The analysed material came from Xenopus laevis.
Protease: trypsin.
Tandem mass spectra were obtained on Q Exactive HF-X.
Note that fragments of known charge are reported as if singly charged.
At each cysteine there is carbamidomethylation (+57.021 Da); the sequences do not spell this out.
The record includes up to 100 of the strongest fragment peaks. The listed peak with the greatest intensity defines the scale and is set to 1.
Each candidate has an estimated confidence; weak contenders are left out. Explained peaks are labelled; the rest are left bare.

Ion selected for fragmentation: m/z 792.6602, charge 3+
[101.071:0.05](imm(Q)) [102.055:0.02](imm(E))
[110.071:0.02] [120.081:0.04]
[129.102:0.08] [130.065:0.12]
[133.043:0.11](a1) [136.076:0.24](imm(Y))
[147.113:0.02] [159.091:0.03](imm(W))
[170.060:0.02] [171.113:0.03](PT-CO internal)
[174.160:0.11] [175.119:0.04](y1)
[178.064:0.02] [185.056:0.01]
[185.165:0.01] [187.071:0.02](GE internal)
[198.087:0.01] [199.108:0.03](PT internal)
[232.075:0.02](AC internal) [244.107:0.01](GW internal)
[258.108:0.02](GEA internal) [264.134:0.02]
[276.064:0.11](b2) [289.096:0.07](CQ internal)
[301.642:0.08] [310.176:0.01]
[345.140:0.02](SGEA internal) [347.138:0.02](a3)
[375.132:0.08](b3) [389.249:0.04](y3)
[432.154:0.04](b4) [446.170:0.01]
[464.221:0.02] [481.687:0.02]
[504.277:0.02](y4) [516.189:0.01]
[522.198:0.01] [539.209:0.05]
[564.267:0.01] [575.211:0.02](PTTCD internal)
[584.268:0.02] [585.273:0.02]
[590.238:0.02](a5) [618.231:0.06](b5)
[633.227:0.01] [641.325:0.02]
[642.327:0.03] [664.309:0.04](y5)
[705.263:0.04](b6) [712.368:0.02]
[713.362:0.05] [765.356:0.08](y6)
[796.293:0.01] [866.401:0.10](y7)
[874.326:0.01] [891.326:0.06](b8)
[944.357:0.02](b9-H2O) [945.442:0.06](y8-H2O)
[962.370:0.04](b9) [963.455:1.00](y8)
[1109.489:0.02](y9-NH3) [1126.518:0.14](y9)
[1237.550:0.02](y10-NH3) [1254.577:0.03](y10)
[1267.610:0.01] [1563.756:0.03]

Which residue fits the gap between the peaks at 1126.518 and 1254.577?
Difference 128.059, in line with glutamine (Q) (residue mass 128.059).

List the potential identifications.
{"CDVGWSGEACQYPTTCDLTR": "99%"}

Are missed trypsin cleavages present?
Zero.

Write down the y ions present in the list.
y1, y3, y4, y5, y6, y7, y8, y9 and y10.